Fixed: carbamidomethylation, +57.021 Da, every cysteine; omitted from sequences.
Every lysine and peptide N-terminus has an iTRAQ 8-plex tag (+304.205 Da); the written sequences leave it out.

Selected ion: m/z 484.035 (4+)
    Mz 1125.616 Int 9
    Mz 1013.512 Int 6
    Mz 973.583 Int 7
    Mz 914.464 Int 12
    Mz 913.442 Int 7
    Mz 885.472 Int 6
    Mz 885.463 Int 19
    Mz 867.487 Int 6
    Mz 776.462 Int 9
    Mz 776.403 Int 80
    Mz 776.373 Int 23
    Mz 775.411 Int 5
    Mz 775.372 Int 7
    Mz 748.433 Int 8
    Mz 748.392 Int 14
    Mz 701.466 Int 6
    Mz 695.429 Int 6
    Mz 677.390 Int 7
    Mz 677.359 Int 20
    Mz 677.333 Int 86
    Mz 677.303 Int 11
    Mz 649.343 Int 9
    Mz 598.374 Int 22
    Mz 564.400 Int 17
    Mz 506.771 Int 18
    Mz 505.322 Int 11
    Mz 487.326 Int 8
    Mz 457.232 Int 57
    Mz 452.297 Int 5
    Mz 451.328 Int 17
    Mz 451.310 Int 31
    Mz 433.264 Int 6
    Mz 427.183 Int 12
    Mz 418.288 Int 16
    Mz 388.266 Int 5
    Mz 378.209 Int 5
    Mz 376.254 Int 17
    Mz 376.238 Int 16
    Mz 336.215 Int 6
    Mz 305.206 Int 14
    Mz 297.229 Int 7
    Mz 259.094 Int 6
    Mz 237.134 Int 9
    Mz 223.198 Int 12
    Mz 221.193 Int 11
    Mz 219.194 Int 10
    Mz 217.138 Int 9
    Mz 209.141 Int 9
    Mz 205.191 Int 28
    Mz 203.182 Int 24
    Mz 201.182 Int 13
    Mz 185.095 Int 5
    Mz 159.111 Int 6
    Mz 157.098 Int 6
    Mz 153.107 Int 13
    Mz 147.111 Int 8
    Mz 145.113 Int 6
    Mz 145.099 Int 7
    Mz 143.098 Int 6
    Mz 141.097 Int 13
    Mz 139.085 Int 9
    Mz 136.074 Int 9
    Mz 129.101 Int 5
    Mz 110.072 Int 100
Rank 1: AGEDVHVLIPFK - secure, 99%
Molecular formula: C76[13C]14H145N21[15N]2O23
Monoisotopic mass: 1932.1294 Da
Share of listed intensity explained: 49%
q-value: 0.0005
Precursor neutral mass: 1932.111 Da
Stretches of unproven order: E3-D4
Explained peaks: y1 at 451.310, y2 at 598.374, y3 at 695.429, b1 at 376.254, b2 at 433.264, b4 at 677.333, b5 at 776.403, b6 at 913.442, b6++ at 457.232, b7++ at 506.771, b8 at 1125.616, a4 at 649.343, a6 at 885.463, int(VH) at 237.134, Imm-H at 110.072

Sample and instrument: The specimen is from Felis catus. Experimental condition: time: 7 days post-infection. Digestion of the proteins employed trypsin. Recorded on TripleTOF 5600.